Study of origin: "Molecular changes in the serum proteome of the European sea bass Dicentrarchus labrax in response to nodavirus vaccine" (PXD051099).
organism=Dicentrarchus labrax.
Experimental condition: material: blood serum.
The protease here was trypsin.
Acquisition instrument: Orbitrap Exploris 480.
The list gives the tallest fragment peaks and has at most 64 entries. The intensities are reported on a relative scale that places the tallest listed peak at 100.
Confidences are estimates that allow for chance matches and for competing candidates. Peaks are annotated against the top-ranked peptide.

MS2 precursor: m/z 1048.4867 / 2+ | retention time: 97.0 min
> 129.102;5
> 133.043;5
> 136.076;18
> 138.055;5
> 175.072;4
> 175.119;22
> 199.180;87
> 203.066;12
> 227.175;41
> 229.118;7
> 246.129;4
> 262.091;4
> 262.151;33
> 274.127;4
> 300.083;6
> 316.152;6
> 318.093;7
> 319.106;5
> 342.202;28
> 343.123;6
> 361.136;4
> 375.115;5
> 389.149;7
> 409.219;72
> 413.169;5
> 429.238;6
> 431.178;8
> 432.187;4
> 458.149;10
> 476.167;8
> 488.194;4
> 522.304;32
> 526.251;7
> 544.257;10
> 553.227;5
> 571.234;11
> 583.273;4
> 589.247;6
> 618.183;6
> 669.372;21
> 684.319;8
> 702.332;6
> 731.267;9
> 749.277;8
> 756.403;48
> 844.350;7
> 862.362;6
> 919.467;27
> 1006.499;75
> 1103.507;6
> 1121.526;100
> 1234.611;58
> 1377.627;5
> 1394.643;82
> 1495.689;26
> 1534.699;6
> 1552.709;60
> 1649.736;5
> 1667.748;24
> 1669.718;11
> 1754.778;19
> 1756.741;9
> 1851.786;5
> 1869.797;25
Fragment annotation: 133.043 imm C(cam), 136.076 imm Y, 175.072 int. DS-CO, 175.119 y1, 199.180 a2, 203.066 int. DS, 227.175 b2, 229.118 int. LD, 262.151 y2, 300.083 int. DSD-H2O, 316.152 int. LDS, 318.093 int. DSD, 319.106 int. GTC(+57.02), 342.202 b3, 361.136 int. SDGT, 375.115 int. DSDG, 389.149 int. C(+57.02)LD, 409.219 y3, 429.238 b4, 431.178 int. LDSD, 522.304 y4, 526.251 b5-H2O, 544.257 b5, 583.273 b6-H2O, 669.372 y5, 684.319 b7-H2O, 702.332 b7, 756.403 y6, 844.350 b8-H2O, 862.362 b8, 919.467 y7, 1006.499 y8, 1103.507 y9-H2O, 1121.526 y9, 1234.611 y10, 1394.643 y11, 1495.689 y12, 1534.699 y13-H2O, 1552.709 y13, 1649.736 y14-H2O, 1667.748 y14, 1754.778 y15, 1851.786 y16-H2O, 1869.797 y16
Candidates:
1) LLDSDGTC(+57.02)LDSYSFIFSR - very strong, 99%
Matched intensity: 89%
Bonds covered: 16 of 17
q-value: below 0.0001
From protein: Plasma retinol-binding protein II (RETB1, E6ZHA0)
Residues the ladder does not order: none